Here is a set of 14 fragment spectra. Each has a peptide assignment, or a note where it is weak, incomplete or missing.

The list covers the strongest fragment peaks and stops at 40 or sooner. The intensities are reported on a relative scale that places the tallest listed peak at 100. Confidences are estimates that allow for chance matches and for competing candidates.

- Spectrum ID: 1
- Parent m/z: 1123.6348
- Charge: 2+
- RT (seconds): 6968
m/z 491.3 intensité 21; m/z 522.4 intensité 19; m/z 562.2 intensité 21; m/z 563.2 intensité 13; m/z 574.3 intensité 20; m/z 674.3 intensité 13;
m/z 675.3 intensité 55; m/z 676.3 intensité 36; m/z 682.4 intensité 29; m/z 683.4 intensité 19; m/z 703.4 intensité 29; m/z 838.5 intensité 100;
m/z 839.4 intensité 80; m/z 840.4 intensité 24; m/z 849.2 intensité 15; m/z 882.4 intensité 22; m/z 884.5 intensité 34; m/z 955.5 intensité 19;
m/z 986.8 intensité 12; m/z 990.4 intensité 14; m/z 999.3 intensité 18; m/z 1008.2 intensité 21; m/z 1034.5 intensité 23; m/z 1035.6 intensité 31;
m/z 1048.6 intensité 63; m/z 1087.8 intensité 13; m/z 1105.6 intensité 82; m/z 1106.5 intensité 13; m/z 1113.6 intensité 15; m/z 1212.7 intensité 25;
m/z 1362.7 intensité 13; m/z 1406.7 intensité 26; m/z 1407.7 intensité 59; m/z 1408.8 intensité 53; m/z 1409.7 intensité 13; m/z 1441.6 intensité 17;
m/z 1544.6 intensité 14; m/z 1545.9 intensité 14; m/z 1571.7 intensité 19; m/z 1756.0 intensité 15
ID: (+304.21)-ADALYPVVSAASIC(+57.02)AK(+304.21) selected as M+2 (very strong)
Protein's organism: Homo sapiens
Fragment matches: 491.3 = b2+ | 522.4 = y2+ | 562.2 = b3+ | 675.3 = b4+ | 682.4 = y3+ | 838.5 = b5+ | 882.4 = y5+ | 1034.5 = b7+ | 1113.6 = prec-H2O++ | 1362.7 = b11+ | 1406.7 = y11+

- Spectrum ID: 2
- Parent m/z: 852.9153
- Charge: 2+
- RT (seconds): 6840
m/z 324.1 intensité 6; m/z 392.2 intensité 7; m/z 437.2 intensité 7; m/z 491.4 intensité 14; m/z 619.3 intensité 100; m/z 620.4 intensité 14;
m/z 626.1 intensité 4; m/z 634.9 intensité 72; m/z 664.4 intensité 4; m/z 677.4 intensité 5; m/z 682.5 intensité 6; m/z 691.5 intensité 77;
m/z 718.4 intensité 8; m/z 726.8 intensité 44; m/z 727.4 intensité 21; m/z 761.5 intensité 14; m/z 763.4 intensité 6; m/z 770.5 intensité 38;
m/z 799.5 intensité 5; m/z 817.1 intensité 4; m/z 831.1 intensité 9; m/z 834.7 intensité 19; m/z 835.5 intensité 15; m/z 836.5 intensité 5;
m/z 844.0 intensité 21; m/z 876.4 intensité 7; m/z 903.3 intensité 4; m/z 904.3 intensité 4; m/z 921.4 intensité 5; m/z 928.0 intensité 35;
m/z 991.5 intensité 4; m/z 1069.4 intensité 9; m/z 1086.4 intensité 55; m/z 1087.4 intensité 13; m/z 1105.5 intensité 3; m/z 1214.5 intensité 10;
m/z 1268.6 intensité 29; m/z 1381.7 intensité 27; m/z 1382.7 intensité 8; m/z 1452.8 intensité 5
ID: (+304.21)-SVQPC(+57.02)DNYIASF (very strong)
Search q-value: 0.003; Protein's organism: Homo sapiens; Termini: one end was not made by the enzyme
Fragment matches: 324.1 = y3+ | 392.2 = b1+ | 437.2 = y4+ | 491.4 = b2+ | 619.3 = b3+ | 620.4 = b3+ M+1 | 844.0 = prec-H2O++ | 876.4 = b5+ | 991.5 = b6+ | 1069.4 = y9-NH3+ | 1086.4 = y9+ | 1087.4 = y9+ M+1 | 1105.5 = b7+ | 1214.5 = y10+ | 1268.6 = b8+ | 1381.7 = b9+ | 1382.7 = b9+ M+1 | 1452.8 = b10+

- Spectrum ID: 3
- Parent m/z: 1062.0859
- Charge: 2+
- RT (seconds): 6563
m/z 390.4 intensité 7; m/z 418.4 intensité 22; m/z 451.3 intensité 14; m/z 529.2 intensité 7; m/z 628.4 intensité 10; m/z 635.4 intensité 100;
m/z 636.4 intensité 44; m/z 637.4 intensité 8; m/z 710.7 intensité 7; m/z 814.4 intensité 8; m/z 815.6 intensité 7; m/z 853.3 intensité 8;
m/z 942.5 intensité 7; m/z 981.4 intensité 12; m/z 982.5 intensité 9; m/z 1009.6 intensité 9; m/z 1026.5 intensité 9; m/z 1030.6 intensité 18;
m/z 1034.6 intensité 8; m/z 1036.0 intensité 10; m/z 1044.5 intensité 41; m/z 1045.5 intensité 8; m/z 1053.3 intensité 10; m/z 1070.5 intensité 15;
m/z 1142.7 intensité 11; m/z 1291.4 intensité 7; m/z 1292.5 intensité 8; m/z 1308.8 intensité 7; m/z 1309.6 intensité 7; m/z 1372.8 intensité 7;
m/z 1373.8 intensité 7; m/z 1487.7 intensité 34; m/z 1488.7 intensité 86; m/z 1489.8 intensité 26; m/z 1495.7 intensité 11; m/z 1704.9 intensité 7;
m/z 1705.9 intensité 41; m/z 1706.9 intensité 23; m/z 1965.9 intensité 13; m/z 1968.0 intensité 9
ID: (+304.21)-LPLWQQAC(+57.02)ADPSK(+304.21) selected as M+1 (strong)
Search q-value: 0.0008; Protein's organism: Homo sapiens
Fragment matches: 390.4 = a1+ | 418.4 = b1+ | 451.3 = y1+ | 628.4 = b3+ | 635.4 = y3+ | 636.4 = y3+ M+1 | 814.4 = b4+ | 853.3 = y12++ | 942.5 = b5+ | 981.4 = y6+ | 982.5 = y6+ M+1 | 1070.5 = b6+ | 1308.8 = y9+ | 1309.6 = y9+ M+1 | 1372.8 = b9+ | 1373.8 = b9+ M+1 | 1487.7 = b10+ | 1704.9 = y12+

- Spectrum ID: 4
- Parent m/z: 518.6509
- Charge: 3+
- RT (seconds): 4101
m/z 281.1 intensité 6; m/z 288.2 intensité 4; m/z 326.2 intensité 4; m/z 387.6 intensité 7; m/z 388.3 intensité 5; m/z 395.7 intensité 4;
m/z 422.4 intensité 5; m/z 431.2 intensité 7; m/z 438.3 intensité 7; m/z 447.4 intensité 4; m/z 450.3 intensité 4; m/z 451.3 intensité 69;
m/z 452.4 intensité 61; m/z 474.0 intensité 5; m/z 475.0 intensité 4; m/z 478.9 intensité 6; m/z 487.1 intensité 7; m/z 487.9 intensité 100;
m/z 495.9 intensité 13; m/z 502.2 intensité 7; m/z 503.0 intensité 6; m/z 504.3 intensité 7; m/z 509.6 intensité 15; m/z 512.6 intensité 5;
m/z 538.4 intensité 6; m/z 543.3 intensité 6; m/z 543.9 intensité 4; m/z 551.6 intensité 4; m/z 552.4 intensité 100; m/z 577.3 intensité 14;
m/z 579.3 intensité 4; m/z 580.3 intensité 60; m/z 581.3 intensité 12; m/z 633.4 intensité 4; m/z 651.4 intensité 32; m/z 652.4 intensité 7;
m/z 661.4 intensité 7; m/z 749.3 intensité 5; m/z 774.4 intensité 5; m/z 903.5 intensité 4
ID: K(+304.21)IDLEAEK(+304.21) (weak); else (+304.21)-KIDLEAEK(+304.21) (very weak)
Too few site-determining ions to place the modification firmly.
Protein's organism: Homo sapiens
Fragment matches, assuming the first: 326.2 = y3++ | 447.4 = y5++ | 451.3 = y1+ | 487.9 = b6++ | 495.9 = y6-H2O++ | 552.4 = b7++ | 580.3 = y2+ | 581.3 = y2+ M+1 | 651.4 = y3+ | 652.4 = y3+ M+1 | 661.4 = b3+ | 774.4 = b4+ | 903.5 = b5+

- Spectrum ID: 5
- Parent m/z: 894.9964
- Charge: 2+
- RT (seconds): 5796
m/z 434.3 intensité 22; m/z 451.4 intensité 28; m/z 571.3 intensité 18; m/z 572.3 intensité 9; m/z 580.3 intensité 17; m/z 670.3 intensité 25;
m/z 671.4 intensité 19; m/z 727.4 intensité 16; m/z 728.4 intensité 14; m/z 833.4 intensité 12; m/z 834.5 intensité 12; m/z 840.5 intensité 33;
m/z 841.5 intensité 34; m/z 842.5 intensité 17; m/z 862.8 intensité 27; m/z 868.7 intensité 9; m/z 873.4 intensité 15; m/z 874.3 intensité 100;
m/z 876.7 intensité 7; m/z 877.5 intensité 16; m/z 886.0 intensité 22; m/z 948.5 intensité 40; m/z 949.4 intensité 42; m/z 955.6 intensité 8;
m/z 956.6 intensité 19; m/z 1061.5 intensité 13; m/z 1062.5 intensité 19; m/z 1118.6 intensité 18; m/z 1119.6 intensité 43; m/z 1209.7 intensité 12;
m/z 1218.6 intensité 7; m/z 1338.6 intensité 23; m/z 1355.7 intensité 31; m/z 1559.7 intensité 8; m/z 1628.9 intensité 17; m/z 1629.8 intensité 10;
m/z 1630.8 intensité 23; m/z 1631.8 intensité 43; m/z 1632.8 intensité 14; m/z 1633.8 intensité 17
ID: (+304.21)-EHVYDLFEK(+304.21) selected as M+1 (very strong)
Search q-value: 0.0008; Protein's organism: Homo sapiens
Fragment matches: 434.3 = b1+ | 451.4 = y1+ | 571.3 = b2+ | 580.3 = y2+ | 670.3 = b3+ | 727.4 = y3+ | 833.4 = b4+ | 840.5 = y4+ | 948.5 = b5+ | 955.6 = y5+ | 1061.5 = b6+ | 1118.6 = y6+

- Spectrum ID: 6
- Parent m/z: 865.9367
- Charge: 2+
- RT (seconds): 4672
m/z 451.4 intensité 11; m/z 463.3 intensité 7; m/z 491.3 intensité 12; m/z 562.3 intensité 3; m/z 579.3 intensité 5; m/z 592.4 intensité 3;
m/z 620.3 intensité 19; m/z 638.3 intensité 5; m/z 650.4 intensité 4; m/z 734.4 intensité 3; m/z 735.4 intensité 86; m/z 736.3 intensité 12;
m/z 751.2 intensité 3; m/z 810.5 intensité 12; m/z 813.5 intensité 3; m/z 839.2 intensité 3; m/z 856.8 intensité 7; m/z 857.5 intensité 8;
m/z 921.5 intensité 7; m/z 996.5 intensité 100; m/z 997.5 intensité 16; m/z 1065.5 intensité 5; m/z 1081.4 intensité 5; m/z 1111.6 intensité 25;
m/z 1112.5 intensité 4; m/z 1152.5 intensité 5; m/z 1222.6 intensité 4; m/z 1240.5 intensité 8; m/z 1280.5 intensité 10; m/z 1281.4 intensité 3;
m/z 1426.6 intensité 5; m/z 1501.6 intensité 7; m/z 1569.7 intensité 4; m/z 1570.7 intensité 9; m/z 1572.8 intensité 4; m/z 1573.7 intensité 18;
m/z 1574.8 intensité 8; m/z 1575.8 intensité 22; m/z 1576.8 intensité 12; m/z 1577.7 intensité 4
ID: (+304.21)-WEN(+0.98)GEC(+57.02)AQK(+304.21) (very strong)
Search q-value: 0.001; Protein's organism: Bos taurus
Fragment matches: 451.4 = y1+ | 463.3 = a1+ | 491.3 = b1+ | 562.3 = y2-NH3+ | 579.3 = y2+ | 592.4 = a2+ | 620.3 = b2+ | 650.4 = y3+ | 735.4 = b3+ | 736.3 = b3+ M+1 | 810.5 = y4+ | 856.8 = prec-H2O++ | 996.5 = y6+ | 997.5 = y6+ M+1 | 1081.4 = b6+ | 1111.6 = y7+ | 1112.5 = y7+ M+1 | 1152.5 = b7+ | 1222.6 = y8-H2O+ | 1240.5 = y8+ | 1280.5 = b8+ | 1281.4 = b8+ M+1

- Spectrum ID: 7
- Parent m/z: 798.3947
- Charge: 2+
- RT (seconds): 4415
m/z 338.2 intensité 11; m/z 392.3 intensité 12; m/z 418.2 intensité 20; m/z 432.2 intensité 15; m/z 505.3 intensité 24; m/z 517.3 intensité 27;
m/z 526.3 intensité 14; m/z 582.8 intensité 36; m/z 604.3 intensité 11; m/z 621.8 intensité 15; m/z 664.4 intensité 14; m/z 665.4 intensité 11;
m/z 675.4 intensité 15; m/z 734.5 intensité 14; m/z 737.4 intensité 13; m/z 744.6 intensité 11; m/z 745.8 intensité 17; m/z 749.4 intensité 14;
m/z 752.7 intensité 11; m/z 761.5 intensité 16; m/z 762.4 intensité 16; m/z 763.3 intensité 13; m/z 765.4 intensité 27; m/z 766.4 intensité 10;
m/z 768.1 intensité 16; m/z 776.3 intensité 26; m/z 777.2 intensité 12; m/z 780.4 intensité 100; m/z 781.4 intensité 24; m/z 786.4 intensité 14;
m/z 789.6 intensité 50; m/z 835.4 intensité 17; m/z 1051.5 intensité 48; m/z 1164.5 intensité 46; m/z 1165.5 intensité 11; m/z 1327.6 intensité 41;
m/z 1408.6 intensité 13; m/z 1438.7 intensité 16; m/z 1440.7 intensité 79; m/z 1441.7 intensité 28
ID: (+304.21)-GQNAC(+57.02)SEIYIH (very strong)
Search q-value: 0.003; Protein's organism: Homo sapiens; Termini: one end was not made by the enzyme
Fragment matches: 432.2 = y3+ | 604.3 = b3+ | 675.4 = b4+ | 761.5 = y6+ | 789.6 = prec-H2O++ | 835.4 = b5+ | 1051.5 = b7+ | 1164.5 = b8+ | 1165.5 = b8+ M+1 | 1327.6 = b9+ | 1440.7 = b10+ | 1441.7 = b10+ M+1

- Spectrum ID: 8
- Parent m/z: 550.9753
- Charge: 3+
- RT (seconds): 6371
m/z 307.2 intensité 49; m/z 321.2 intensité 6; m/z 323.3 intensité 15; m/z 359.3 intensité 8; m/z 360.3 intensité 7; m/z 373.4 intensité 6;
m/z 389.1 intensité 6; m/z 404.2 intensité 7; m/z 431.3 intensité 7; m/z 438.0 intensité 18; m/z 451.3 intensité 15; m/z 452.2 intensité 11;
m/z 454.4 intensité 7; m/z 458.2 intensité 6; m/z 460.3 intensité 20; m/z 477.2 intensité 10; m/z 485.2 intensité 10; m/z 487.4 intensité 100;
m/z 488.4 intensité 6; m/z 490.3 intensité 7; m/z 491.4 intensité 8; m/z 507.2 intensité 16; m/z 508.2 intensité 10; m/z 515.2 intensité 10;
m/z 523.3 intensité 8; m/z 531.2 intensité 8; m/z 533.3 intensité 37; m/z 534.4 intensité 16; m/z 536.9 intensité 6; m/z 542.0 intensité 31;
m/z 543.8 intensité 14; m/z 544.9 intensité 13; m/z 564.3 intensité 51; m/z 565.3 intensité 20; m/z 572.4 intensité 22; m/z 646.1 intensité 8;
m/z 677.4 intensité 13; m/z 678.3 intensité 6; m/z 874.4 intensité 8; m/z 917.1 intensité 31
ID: (+304.21)-VGGNIEVLGFN(+0.98)AR (very weak); else (+304.21)-VGGN(+0.98)IEVLGFNAR (very weak); else (+304.21)-VGGNIEVLGFNAR selected as M+1 (very weak)
Fragment matches, assuming the first: 389.1 = y7++ | 404.2 = b1+ | 438.0 = b6++ | 487.4 = b7++ | 491.4 = y4-NH3+ | 543.8 = b8++ | 572.4 = b9++ | 646.1 = b10++ | 874.4 = b6+

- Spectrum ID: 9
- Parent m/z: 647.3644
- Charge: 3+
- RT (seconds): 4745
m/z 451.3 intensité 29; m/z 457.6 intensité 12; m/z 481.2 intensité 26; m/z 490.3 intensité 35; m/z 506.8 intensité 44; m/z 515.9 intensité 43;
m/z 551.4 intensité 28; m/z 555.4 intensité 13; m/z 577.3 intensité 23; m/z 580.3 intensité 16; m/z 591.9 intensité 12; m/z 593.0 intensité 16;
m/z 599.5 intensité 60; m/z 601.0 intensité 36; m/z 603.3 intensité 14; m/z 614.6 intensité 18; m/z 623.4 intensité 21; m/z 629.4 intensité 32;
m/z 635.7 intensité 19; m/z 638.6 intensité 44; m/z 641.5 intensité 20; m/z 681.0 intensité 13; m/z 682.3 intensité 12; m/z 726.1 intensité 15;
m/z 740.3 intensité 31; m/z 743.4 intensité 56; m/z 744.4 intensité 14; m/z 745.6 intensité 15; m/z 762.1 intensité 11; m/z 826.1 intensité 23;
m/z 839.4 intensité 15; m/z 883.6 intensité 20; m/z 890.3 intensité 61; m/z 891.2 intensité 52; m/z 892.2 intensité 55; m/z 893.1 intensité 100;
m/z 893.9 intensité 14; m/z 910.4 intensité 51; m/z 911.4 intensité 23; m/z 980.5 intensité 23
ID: K(+304.21)LGVQTVAVYSEADR (strong)
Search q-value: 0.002; Protein's organism: Homo sapiens
Fragment matches: 490.3 = y4+ | 515.9 = b7++ | 551.4 = b8++ | 577.3 = y5+ | 591.9 = b9-H2O++ | 601.0 = b9++ | 603.3 = b3+ | 641.5 = prec-H2O+++ | 682.3 = b10++ | 726.1 = b11++ | 740.3 = y6+ | 826.1 = b13++ | 839.4 = y7+ | 883.6 = b14++ | 910.4 = y8+ | 911.4 = y8+ M+1

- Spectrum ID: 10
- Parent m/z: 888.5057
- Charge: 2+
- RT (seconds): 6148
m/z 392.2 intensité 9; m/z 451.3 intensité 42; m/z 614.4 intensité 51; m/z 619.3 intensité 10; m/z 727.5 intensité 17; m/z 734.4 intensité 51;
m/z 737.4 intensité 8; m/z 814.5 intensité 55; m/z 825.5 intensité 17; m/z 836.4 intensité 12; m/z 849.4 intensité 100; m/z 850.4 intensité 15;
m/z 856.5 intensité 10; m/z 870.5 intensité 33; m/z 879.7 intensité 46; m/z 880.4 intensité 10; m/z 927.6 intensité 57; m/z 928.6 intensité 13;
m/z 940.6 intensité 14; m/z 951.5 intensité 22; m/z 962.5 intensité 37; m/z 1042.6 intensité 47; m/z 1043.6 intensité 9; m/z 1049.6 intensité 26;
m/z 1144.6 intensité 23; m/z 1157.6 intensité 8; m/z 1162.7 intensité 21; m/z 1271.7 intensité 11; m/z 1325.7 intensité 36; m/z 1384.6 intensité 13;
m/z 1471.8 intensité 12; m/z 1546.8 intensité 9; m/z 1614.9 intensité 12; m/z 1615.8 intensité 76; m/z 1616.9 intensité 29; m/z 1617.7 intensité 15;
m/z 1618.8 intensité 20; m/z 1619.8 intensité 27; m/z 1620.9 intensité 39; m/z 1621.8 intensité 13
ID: (+304.21)-SLNDDISLYK(+304.21) (very strong)
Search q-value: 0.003; Protein's organism: Homo sapiens; Termini: one end was not made by the enzyme
Fragment matches: 392.2 = b1+ | 451.3 = y1+ | 614.4 = y2+ | 619.3 = b3+ | 727.5 = y3+ | 734.4 = b4+ | 814.5 = y4+ | 849.4 = b5+ | 850.4 = b5+ M+1 | 879.7 = prec-H2O++ | 880.4 = prec-NH3++ | 927.6 = y5+ | 928.6 = y5+ M+1 | 962.5 = b6+ | 1042.6 = y6+ | 1043.6 = y6+ M+1 | 1049.6 = b7+ | 1144.6 = b8-H2O+ | 1157.6 = y7+ | 1162.7 = b8+ | 1271.7 = y8+ | 1325.7 = b9+ | 1384.6 = y9+

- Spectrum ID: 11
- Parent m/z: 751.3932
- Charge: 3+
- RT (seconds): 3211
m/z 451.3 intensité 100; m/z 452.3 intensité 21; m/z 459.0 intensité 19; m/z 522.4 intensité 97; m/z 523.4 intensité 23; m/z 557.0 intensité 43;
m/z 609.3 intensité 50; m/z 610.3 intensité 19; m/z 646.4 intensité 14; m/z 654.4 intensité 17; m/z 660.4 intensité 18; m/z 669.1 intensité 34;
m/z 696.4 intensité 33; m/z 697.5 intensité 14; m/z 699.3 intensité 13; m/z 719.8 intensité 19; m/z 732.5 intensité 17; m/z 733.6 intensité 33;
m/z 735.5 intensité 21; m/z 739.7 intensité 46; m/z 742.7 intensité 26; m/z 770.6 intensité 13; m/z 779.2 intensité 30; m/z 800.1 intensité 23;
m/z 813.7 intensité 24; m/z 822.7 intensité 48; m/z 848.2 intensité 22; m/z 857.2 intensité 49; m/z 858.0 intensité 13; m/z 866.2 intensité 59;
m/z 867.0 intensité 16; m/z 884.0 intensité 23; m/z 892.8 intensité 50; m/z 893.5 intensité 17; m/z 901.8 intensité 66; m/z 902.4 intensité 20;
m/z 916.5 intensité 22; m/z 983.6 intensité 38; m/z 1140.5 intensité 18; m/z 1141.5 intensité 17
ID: FIHQQPQSSSPVYGSSAK(+304.21) (strong)
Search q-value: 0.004; Protein's organism: Homo sapiens
Fragment matches: 451.3 = y1+ | 452.3 = y1+ M+1 | 459.0 = y6++ | 522.4 = y2+ | 523.4 = y2+ M+1 | 557.0 = y8++ | 609.3 = y3+ | 610.3 = y3+ M+1 | 654.4 = b5+ | 669.1 = b12++ | 696.4 = y4+ | 697.5 = y4+ M+1 | 735.5 = y5-H2O+ | 779.2 = b14++ | 800.1 = y13++ | 822.7 = b15++ | 866.2 = b16++ | 901.8 = b17++ | 916.5 = y6+ | 1140.5 = b10+

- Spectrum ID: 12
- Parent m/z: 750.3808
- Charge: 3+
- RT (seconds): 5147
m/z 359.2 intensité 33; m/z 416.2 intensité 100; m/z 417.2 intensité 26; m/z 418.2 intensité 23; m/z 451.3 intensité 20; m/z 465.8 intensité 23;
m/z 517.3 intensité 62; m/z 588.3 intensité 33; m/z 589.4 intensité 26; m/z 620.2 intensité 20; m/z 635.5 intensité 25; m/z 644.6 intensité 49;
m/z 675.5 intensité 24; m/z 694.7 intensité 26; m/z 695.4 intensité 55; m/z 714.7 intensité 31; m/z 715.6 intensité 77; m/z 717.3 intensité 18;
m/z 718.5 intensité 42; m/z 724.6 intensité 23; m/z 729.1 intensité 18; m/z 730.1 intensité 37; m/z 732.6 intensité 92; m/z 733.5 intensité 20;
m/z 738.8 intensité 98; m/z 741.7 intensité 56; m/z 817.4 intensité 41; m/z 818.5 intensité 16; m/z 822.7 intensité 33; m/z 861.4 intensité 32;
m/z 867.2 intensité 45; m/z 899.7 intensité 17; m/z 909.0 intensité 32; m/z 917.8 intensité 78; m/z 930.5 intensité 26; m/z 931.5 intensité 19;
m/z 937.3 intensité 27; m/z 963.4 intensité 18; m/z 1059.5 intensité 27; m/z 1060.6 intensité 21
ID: (+304.21)-LGEAAALENNTGSEATGPSR (very strong)
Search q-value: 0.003; Protein's organism: Homo sapiens
Fragment matches: 359.2 = y3+ | 416.2 = y4+ | 417.2 = y4+ M+1 | 465.8 = b7++ | 517.3 = y5+ | 588.3 = y6+ | 635.5 = b10-H2O++ | 644.6 = b10++ | 675.5 = b4+ | 694.7 = b11++ | 717.3 = y7+ | 817.4 = b6+ | 818.5 = b6+ M+1 | 861.4 = y9+ | 867.2 = b15++ | 917.8 = b16++ | 930.5 = b7+ | 931.5 = b7+ M+1 | 1059.5 = b8+ | 1060.6 = b8+ M+1

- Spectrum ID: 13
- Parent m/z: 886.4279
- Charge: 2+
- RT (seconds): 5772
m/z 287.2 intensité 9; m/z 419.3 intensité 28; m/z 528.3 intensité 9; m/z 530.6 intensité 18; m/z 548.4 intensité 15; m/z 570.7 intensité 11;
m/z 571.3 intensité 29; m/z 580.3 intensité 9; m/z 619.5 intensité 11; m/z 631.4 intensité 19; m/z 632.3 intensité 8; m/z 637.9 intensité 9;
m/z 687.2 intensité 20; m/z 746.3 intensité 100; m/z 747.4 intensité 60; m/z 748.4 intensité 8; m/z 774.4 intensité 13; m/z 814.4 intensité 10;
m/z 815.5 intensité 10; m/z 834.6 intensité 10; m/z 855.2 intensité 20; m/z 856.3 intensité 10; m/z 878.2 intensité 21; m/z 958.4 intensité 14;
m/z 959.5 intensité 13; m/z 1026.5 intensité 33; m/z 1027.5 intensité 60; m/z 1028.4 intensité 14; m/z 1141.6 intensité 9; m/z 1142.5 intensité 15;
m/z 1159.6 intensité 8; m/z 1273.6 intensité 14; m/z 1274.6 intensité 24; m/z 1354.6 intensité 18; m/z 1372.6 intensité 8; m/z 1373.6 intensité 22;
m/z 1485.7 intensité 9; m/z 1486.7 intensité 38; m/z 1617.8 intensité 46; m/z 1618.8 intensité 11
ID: (+304.21)-NPDDPDTVDVIMH (very strong)
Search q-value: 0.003; Protein's organism: Homo sapiens; Termini: one end was not made by the enzyme
Fragment matches: 287.2 = y2+ | 419.3 = b1+ | 571.3 = y10++ | 631.4 = b3+ | 632.3 = b3+ M+1 | 746.3 = b4+ | 747.4 = b4+ M+1 | 814.4 = y7+ | 815.5 = a5+ | 958.4 = b6+ | 1026.5 = y9+ | 1141.6 = y10+ | 1273.6 = b9+ | 1354.6 = b10-H2O+ | 1372.6 = b10+ | 1485.7 = b11+

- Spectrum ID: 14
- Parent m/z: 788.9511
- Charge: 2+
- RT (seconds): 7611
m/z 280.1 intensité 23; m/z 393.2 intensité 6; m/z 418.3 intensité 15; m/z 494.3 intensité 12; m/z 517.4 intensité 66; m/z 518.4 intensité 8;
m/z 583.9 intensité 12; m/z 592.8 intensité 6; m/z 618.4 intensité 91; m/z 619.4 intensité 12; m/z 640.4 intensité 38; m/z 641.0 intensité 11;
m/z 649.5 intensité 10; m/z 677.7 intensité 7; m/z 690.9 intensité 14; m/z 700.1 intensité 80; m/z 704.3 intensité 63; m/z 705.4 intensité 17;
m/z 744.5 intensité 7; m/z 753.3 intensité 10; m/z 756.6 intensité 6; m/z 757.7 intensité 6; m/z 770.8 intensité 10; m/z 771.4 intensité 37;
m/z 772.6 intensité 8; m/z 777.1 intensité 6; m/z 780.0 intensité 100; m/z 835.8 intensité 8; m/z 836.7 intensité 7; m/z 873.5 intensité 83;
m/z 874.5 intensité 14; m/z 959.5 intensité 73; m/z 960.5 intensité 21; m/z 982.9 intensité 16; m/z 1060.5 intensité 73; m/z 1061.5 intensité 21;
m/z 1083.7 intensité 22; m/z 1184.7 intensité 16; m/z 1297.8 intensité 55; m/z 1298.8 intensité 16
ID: (+304.21)-LVTPTPGLTLTC(+57.02) (strong)
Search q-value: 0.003; Termini: one end was not made by the enzyme
Fragment matches: 280.1 = y2+ | 393.2 = y3+ | 418.3 = b1+ | 494.3 = y4+ | 517.4 = b2+ | 518.4 = b2+ M+1 | 618.4 = b3+ | 619.4 = b3+ M+1 | 780.0 = prec-H2O++ | 959.5 = y9+ | 960.5 = y9+ M+1 | 1060.5 = y10+ | 1061.5 = y10+ M+1 | 1083.7 = b8+ | 1184.7 = b9+ | 1297.8 = b10+ | 1298.8 = b10+ M+1

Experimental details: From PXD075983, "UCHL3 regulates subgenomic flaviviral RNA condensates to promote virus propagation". The sample material stems from Homo sapiens. Sample conditions: strain: HEK293; material: streptavidin pulldown of cell lysate; extract: biotinylated proteins (BASU proximity labelling, streptavidin enrichment); mixed conditions: ZIKV sfRNA-BoxB or control RNA motif, Zika virus or mock infection. Enzymatic digestion was performed using trypsin. The spectra come from Q Exactive HF, and fragmentation was by CID. MS2 resolution: low (0.5 m/z tolerance).